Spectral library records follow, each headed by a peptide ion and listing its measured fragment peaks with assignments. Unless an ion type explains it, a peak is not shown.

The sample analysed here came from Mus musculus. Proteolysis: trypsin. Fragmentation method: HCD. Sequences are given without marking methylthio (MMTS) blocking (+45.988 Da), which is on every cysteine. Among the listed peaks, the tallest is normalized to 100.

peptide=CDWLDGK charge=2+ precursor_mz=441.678
84.081  19 (imm K-NH3)
86.097  69 (imm L/I)
88.040  13 (imm D)
122.009  57 (a1)
129.102  35 (y1-H2O)
130.086  10 (y1-NH3)
147.113  19 (y1)
159.092  79 (imm W)
186.123  8 (y2-H2O)
201.123  56 (int LD-CO)
204.134  100 (y2)
229.118  15 (int LD)
237.036  38 (a2)
265.031  23 (b2)
274.119  4 (int DW-CO)
301.151  22 (y3-H2O)
302.113  11 (int DW)
319.161  84 (y3)
414.235  4 (y4-H2O)
432.245  63 (y4)
618.325  40 (y5)
733.349  8 (y6)
Probability correct: 0.99

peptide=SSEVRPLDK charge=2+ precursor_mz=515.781
72.081  6 (imm V)
84.045  11 (imm E-H2O)
84.081  68 (imm K-NH3)
86.097  21 (imm L/I)
102.055  45 (imm E)
129.102  99 (y1-H2O)
130.086  54 (y1-NH3)
147.076  50 (a2)
147.113  100 (y1)
157.061  21 (b2-H2O)
175.071  45 (b2)
199.071  11 (int SE-H2O)
217.082  8 (int SE)
262.140  35 (y2)
286.103  24 (b3-H2O)
304.114  18 (b3)
364.226  25 (y6^2)
428.748  39 (y7^2)
472.266  58 (y8^2)
506.775  9 (precursor-H2O^2)
559.285  25 (b5)
628.380  27 (y5)
727.446  53 (y6)
741.424  10 (a7)
769.422  26 (b7)
856.490  39 (y7)
884.450  58 (b8)
Probability correct: 0.99